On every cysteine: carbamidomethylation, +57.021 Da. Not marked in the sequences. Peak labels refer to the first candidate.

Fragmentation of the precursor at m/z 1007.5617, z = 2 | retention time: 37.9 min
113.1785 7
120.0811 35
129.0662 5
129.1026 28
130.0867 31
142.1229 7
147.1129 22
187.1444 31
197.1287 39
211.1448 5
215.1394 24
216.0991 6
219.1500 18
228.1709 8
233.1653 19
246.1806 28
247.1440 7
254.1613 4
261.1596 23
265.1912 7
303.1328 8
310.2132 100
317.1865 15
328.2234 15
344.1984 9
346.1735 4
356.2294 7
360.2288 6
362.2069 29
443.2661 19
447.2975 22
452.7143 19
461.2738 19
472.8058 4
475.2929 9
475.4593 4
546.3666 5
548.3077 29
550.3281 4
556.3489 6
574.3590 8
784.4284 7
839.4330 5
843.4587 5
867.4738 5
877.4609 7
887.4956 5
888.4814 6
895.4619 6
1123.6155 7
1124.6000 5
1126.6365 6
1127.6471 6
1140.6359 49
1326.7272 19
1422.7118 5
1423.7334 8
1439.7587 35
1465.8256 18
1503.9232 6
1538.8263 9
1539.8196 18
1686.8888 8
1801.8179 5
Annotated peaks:
y1 +K	147.1129
y2 +V	246.1806
y4 +SQ	461.2738
y5 +S	548.3077
y8 +PLE	887.4956
y10 +PR	1140.6359
y13 +NGQ	1439.7587
y14 +V	1538.8263
y15 2+ +F	843.4587
b2 +LT	215.1394
b3 +L	328.2234
b4 +F	475.2929
b5 +V	574.3590
b10	1126.6365
b13 +PLE	1465.8256
y1-H2O	129.1026
y1-NH3	130.0867
y2-H2O	228.1709
y3-H2O	356.2294
y4-H2O	443.2661
y10-NH3	1123.6155
b2-H2O	197.1287
b3-H2O	310.2132
b5-H2O	556.3489
a2	187.1444
a4	447.2975
a5	546.3666
int. PL	211.1448
int. SQ	216.0991
int. FV-CO	219.1500
int. LF-CO	233.1653
int. FV	247.1440
int. PR	254.1613
int. LF	261.1596
int. SSQ	303.1328
int. TLF-H2O	344.1984
int. LFV	360.2288
int. TLF	362.2069
imm F	120.0811
b10 isotope	1127.6471
y14 isotope	1539.8196
Assignment: LTLFVNGQPRPLESSQVK selected as M+1
Match confidence: high, 90%
Formula: C90H149N25O27; Explained intensity: 82%; Bond coverage: 10 of 17; Observed mass: 2013.109 Da (M+1 peak); Order not shown by the fragments: L1-T2, N6-Q8, P9-R10, P11-E13, S15-Q16

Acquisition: organism=Homo sapiens. Digestion enzyme: trypsin. The fragments were produced by HCD.